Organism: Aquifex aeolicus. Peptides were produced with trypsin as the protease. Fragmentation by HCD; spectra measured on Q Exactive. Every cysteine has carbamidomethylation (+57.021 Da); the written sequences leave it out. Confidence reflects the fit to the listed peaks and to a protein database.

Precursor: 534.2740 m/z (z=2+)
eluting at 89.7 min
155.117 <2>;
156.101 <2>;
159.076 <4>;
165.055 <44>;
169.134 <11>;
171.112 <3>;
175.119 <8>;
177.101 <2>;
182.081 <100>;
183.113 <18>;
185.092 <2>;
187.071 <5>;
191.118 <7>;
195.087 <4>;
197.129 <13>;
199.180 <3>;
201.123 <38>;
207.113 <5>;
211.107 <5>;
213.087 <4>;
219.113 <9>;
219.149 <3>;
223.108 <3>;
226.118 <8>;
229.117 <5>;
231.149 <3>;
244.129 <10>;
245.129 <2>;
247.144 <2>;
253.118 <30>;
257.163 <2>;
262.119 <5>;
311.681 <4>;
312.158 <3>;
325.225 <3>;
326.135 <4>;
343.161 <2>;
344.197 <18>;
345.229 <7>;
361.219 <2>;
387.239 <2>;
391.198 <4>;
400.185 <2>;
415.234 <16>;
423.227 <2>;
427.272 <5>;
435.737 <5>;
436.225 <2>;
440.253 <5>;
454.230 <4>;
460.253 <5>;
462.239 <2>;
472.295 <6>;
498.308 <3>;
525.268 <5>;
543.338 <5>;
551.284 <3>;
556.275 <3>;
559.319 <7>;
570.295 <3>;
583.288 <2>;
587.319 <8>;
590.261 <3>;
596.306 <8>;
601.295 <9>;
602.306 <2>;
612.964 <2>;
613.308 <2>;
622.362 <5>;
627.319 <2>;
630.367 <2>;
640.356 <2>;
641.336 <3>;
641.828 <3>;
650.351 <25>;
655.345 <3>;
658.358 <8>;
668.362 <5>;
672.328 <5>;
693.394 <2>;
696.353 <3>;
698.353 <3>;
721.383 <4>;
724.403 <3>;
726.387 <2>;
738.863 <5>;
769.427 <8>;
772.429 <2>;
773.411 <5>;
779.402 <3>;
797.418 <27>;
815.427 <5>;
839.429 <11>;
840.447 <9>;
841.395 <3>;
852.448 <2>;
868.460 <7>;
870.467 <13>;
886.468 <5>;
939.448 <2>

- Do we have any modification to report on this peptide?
  No.

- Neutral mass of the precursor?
  Computed: 1066.533 Da. Method: (m/z − 1.00728) × 2.

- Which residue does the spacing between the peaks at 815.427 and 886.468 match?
  Difference 71.041, in line with alanine (A) (residue mass 71.037).

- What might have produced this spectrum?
  EVDKPVFAY, almost certain

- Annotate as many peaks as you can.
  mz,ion
182.081,y1
201.123,a2
253.118,y2
797.418,b7-H2O
650.351,b6-H2O
344.197,int PVF
415.234,int PVFA
197.129,int PV
839.429,y7
169.134,int PV-CO
244.129,int DK
219.113,int FA
596.306,y5
191.118,int FA-CO
868.460,b8-H2O
229.117,b2
815.427,b7
211.107,b2-H2O
668.362,b6
440.253,int VDKP
525.268,prec-H2O 2+
886.468,b8
326.135,b3-H2O
454.230,b4-H2O
724.403,y6
325.225,int KPV
551.284,b5-H2O
219.149,int VF-CO
247.144,int VF
400.185,y3